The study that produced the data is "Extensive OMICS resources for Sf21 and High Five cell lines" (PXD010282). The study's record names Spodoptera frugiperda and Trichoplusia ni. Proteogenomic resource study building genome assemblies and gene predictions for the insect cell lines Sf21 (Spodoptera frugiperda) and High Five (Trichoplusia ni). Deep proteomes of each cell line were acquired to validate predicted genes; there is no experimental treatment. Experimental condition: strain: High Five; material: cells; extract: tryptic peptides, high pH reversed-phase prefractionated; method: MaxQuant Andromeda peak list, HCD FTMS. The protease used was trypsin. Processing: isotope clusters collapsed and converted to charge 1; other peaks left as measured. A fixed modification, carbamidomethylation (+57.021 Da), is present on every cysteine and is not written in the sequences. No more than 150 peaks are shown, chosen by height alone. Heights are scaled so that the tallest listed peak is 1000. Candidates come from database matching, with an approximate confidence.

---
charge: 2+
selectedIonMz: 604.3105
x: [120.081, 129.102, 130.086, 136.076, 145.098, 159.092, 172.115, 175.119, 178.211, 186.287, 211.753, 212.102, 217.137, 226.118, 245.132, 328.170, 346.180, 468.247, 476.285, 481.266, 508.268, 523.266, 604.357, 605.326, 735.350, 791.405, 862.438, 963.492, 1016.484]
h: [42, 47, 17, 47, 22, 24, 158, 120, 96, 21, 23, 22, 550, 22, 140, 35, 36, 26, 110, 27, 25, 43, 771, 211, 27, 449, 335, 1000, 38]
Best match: MITAWETSIR
Estimated probability: 99%
Backbone bonds with an ion: 5 of 9 | Organism: Trichoplusia ni | Observed mass: 1206.606 Da | Order taken from the database: M1-I2, W5-E6, T7-I9
Fragment assignments: 159.092 = W immonium | 175.119 = y1 | 217.137 = a2 | 245.132 = b2 | 328.170 = b3-H2O | 346.180 = b3 | 476.285 = y4 | 791.405 = y6 | 862.438 = y7 | 963.492 = y8